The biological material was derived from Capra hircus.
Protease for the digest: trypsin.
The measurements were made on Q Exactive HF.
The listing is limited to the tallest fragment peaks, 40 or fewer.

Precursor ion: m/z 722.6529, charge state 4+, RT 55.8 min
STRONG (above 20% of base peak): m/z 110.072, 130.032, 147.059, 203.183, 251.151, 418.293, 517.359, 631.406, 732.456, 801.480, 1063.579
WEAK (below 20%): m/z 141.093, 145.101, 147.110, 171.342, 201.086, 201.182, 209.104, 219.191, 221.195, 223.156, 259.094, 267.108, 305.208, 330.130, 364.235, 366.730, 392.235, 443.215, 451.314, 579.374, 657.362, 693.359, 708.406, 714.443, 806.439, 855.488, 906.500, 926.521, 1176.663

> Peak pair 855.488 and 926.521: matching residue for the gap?
Gap 71.033: alanine (A), residue mass 71.037.

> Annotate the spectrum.
451.31 = y1; 579.37 = y2; 708.41 = y3; 855.49 = y4; 926.52 = y5; 1063.58 = y6; 1176.66 = y7; 657.36 = y8 2+; 418.29 = b1; 517.36 = b2; 631.41 = b3; 732.46 = b4; 906.50 = b5; 714.44 = b4-H2O; 201.09 = internal AE; 209.10 = internal HA; 223.16 = internal LH-CO; 251.15 = internal LH; 259.09 = internal EE; 330.13 = internal AEE; 364.24 = internal LLH; 443.22 = internal LAEE; 110.07 = Imm-H

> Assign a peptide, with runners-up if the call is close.
[iTRAQ8plex]-LVNTC[Propionamide]LAEELLHIHAFEQK[iTRAQ8plex]
Confidence in the match: probable, 90%
Alternative assignments: none

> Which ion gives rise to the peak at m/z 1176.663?
m/z 1176.663 is identified as y7, representing the last 7 residues (IHAFEQK), charge 1+.